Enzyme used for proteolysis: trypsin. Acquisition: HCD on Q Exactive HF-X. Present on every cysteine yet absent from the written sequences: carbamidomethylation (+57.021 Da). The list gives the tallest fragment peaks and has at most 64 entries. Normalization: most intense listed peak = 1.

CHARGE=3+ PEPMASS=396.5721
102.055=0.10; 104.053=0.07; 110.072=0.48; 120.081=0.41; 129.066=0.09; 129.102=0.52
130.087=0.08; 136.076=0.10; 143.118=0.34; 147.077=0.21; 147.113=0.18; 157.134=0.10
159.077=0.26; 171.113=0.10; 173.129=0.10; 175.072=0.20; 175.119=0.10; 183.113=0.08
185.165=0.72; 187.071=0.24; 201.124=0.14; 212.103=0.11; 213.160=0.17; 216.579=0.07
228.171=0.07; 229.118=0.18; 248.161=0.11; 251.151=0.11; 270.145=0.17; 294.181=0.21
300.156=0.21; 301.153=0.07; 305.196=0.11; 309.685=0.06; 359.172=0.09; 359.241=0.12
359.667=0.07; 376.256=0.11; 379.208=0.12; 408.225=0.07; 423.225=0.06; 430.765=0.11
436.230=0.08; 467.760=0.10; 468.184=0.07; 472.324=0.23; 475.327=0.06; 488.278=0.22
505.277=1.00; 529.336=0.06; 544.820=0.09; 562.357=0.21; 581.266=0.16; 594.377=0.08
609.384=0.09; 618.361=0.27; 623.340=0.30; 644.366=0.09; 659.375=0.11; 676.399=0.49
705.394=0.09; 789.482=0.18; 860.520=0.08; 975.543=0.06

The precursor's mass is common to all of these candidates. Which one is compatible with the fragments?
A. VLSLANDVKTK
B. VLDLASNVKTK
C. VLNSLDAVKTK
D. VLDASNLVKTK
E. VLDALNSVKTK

Answer: E (VLDALNSVKTK).

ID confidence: 99%
Peaks accounted for: 129.102 (y1-18), 130.087 (y1-17), 147.113 (y1), 185.165 (a2), 213.160 (b2), 248.161 (y2), 300.156 (LDA internal), 301.153 (NSV internal), 376.256 (y3), 430.765 (y8^2+), 475.327 (y4), 488.278 (y9^2+), 544.820 (y10^2+), 562.357 (y5), 659.375 (y6-17), 676.399 (y6), 789.482 (y7), 860.520 (y8), 975.543 (y9)